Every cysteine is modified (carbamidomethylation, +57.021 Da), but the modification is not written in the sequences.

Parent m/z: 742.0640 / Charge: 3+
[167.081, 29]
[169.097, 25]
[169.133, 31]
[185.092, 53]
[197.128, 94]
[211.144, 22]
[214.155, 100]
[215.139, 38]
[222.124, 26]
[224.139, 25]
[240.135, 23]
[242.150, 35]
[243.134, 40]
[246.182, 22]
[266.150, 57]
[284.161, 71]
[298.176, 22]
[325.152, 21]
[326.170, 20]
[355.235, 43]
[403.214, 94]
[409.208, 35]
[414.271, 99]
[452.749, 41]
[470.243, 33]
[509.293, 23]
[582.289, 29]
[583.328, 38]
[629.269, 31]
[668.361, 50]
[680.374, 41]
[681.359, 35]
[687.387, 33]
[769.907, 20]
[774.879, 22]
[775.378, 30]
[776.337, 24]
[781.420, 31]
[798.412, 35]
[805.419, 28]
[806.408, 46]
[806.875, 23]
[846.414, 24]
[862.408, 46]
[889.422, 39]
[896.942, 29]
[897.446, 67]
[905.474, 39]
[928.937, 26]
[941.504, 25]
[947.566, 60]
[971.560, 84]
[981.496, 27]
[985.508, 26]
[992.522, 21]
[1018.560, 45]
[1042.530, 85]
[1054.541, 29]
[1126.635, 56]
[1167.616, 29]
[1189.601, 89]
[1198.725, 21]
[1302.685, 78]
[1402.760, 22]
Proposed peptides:
1. QLTTLEHVLFGGFTHEPAVK, 0.99
Modified residues: none
Error: +0.6 ppm
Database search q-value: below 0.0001
Protein match: Adenosylmethionine-8-amino-7-oxononanoate aminotransferase (bioA, A5FLS6)
Protein positions: 69-88
Residues whose order the peaks leave open: Q1-L2, T4-E6, H7-V8, G12-F13, H15-E16, P17-A18, V19-K20
Peaks accounted for: 214.155 a2 | 414.271 y4 | 197.128 int. LT-H2O | 403.214 b7-H2O²⁺ | 1189.601 y11 | 1042.530 y10 | 1302.685 y12 | 897.446 b16-NH3²⁺ | 668.361 b6-H2O | 806.408 b7-NH3 | 1018.560 b9-NH3 | 452.749 b8-H2O²⁺ | 680.374 y6 | 243.134 int. LE | 905.474 b8-NH3 | 215.139 int. LT | 242.150 b2 | 781.420 y7 | 805.419 b7-H2O | 981.496 b18-NH3²⁺ | 985.508 y9 | 169.097 int. PA | 941.504 y17²⁺ | 224.139 b2-H2O | 509.293 b9-H2O²⁺ | 246.182 y2 | 326.170 b3-NH3 | 769.907 y14²⁺

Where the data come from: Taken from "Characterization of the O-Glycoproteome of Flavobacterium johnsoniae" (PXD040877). Derived from Flavobacterium johnsoniae UW101. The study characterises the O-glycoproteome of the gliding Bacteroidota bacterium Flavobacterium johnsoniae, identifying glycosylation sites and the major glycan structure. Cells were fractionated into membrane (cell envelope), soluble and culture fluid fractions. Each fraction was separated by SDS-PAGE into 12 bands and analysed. The proteins had been digested by trypsin. Acquired on Orbitrap Fusion Lumos.